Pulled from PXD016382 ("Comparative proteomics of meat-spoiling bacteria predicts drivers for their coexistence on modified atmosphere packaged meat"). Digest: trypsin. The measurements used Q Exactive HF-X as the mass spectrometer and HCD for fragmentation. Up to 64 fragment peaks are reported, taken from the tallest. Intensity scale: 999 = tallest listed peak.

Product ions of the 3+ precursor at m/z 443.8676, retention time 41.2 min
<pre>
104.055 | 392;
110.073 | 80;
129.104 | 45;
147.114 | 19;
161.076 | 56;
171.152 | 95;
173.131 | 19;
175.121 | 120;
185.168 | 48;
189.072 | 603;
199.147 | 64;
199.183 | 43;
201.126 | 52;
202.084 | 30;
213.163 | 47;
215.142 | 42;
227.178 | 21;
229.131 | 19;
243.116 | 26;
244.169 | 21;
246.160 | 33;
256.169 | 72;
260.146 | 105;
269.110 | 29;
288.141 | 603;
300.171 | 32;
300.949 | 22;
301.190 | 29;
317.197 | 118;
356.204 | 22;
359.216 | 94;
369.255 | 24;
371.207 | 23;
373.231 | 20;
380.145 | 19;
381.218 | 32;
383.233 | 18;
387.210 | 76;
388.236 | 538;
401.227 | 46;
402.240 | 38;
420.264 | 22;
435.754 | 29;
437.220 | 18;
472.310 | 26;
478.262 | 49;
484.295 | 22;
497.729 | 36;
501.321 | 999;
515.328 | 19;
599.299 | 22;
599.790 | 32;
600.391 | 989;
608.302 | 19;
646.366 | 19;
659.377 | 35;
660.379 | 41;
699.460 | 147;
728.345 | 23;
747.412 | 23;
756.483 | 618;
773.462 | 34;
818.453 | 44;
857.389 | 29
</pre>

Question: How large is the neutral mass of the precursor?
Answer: A neutral mass of 1328.581 Da follows from (m/z − 1.00728) × 3.

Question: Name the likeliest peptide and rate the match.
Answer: MGFHEYQFDR (prob. 98%)

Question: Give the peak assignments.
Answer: imm. M = 104.055 | imm. H = 110.073 | a2 = 161.076 | y1 = 175.121 | b2 = 189.072 | y3 = 437.220 | y7^2 = 497.729 | y5 = 728.345 | y6 = 857.389
Apparently also in the isolation window: MGVVLAAAR, charge 2, m/z 444.27; its peaks: y2 = 246.160 | b3 = 288.141 | y3 = 317.197 | b4 = 387.210 | y4 = 388.236 | y5 = 501.321 | y6 = 600.391 | y7 = 699.460 | y8 = 756.483